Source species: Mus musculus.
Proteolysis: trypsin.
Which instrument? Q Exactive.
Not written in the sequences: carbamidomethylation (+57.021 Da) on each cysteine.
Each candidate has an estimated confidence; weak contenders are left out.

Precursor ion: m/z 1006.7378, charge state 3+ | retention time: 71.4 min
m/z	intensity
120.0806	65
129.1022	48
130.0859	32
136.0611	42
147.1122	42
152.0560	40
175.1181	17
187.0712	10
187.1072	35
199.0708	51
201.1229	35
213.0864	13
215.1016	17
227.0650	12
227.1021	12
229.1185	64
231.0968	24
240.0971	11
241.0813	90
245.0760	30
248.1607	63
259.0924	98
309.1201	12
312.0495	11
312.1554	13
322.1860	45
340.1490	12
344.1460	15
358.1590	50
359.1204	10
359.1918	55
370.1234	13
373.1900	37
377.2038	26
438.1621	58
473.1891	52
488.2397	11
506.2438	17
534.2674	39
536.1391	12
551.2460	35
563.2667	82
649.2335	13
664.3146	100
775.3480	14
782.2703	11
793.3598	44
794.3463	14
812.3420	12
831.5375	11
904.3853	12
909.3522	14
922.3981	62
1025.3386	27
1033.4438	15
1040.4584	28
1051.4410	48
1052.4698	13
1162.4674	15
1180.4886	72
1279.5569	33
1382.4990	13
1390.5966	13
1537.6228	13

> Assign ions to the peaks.
y1-H2O 129.1022; y1-NH3 130.0859; y1 147.1122; internal GE 187.0712; internal DV-CO 187.1072; internal LD-CO 201.1229; internal ET-H2O 213.0864; internal DV 215.1016; internal ED-H2O 227.0650; internal LD 229.1185; internal ET 231.0968; b2-H2O 240.0971; b2-NH3 241.0813; internal ED 245.0760; y2 248.1607; internal EE 259.0924; internal ELD-H2O 340.1490; internal EDV 344.1460; internal ELD 358.1590; internal DQD 359.1204; y3-H2O 359.1918; y3 377.2038; internal DLED 473.1891; y4-H2O 488.2397; y4 506.2438; b4-H2O 536.1391; y5 563.2667; b5-H2O 649.2335; y6 664.3146; y7-H2O 775.3480; b6 782.2703; y7 793.3598; b7-H3PO4 812.3420; y8-H2O 904.3853; y8 922.3981; b8 1025.3386; y9-H2O 1033.4438; b9-H3PO4 1040.4584; y9 1051.4410; y10-H2O 1162.4674; y10 1180.4886; y11 1279.5569; b11 1382.4990; y12-H2O 1390.5966; y13 1537.6228

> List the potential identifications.
EQS[Phospho]ELDQDLEDVEEVEEEETGEETK
Estimated probability: 0.99